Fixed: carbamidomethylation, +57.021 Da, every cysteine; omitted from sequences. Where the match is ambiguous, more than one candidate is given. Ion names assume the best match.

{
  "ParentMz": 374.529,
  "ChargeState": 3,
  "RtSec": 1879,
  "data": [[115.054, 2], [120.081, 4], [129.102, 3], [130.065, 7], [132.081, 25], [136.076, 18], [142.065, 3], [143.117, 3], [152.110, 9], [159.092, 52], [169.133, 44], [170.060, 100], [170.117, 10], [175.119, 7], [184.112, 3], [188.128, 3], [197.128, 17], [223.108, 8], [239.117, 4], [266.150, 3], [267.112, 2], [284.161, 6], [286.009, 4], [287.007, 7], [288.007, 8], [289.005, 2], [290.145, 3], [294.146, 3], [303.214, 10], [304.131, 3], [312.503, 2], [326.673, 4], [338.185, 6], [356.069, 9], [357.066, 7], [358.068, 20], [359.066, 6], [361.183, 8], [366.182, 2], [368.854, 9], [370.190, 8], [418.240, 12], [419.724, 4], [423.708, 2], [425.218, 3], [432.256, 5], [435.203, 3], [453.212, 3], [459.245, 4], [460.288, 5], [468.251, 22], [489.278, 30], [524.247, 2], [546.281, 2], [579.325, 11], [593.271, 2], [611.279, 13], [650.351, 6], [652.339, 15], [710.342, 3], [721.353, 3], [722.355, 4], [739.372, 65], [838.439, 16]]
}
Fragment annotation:
* 303.214 = y2 +RK
* 152.110 = y2²⁺
* 418.240 = y3 +D
* 489.278 = y4 +A
* 652.339 = y5 +Y
* 326.673 = y5²⁺
* 739.372 = y6 +S
* 370.190 = y6²⁺
* 838.439 = y7 +V
* 419.724 = y7²⁺
* 468.251 = y8²⁺ +P
* 312.503 = y8³⁺
* 129.102 = y1-H2O
* 361.183 = y6-H2O²⁺
* 459.245 = y8-H2O²⁺
* 368.854 = precursor-NH3³⁺
* 169.133 = PV-CO internal
* 197.128 = PV internal
* 266.150 = PVS-H2O internal
* 284.161 = PVS internal
* 136.076 = Imm-Y
* 159.092 = Imm-W
Top hit: WPVSYADRK
Confidence in the match: 0.99
Modifications: none | Cleavages seen: 7 of 8 | Taxon: Homo sapiens | Observed mass: 1120.565 Da | Residues whose order the peaks leave open: R8-K9

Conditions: Taxon: Homo sapiens. Digested with trypsin. Peptides were fragmented with HCD.